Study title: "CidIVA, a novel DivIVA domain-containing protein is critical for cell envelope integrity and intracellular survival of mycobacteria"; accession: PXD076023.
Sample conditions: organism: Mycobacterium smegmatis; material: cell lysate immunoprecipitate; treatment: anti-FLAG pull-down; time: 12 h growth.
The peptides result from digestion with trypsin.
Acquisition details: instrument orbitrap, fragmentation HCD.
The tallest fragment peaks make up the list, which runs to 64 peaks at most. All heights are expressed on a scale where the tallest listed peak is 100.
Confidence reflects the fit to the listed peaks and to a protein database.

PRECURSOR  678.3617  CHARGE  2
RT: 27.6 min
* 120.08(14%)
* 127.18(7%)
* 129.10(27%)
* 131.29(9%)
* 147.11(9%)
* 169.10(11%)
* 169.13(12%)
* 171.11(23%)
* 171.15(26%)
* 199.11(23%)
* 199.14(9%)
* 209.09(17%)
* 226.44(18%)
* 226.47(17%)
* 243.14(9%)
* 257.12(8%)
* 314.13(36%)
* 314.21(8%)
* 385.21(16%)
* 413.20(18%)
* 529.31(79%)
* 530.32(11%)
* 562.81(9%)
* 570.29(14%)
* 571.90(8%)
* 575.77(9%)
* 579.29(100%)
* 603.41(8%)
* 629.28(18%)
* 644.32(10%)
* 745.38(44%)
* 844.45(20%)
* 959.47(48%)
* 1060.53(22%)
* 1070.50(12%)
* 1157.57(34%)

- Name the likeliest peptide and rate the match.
  VVPTDVTDPASVR [very high]

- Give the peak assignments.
  * 169.10 = PA internal
* 171.11 = PT-CO internal
* 171.15 = a2
* 199.11 = PT internal
* 199.14 = b2
* 314.13 = PTD internal
* 413.20 = VPTD internal
* 529.31 = y5
* 570.29 = y11-H2O^2
* 579.29 = y11^2
* 629.28 = PTDVTD internal
* 745.38 = y7
* 844.45 = y8
* 959.47 = y9
* 1060.53 = y10
* 1157.57 = y11

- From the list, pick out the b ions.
  b2.

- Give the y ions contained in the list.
  y5, y7, y8, y9, y10 and y11.

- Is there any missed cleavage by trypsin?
  None.

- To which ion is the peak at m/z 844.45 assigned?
  The peak at m/z 844.45 belongs to y8, i.e. the last 8 residues (VTDPASVR), charge 1+.